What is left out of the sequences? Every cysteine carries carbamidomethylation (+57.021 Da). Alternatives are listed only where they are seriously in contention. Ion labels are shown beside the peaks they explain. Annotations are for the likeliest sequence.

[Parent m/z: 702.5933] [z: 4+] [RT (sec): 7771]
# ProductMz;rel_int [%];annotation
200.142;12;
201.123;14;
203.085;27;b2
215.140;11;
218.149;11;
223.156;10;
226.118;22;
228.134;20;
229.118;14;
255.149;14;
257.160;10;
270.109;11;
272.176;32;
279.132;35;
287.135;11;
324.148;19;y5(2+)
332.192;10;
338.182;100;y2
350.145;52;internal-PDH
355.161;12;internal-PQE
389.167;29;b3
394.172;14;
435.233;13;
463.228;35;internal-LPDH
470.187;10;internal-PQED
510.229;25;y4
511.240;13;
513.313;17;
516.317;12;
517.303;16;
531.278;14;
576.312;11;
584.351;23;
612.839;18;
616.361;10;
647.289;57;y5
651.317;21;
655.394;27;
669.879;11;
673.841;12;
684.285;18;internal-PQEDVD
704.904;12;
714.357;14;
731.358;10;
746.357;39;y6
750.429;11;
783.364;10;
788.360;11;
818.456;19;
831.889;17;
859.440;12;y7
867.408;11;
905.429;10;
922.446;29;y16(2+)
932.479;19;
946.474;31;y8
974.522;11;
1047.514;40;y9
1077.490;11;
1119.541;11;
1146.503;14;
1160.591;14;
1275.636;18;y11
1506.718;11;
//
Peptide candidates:
#1 MAWLPDHIPQEDVDLTSIVHGDYR: very high, 99%
PTMs: none; Formula: C125H187N33O39S; Monoisotopic mass: 2806.3385 Da; Precursor error: +2.0 ppm; Intensity explained: 45%; Backbone bonds with an ion: 11 of 23; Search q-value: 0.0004; Neutral mass: 2806.344 Da

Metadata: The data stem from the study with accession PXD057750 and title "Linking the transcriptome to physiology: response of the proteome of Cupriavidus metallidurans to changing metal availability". Sample: Cupriavidus metallidurans CH34. Sample conditions: medium: Tris-buffered mineral salt medium with sodium gluconate. The proteins underwent trypsin digestion. Acquisition details: instrument Orbitrap Exploris 480, fragmentation HCD.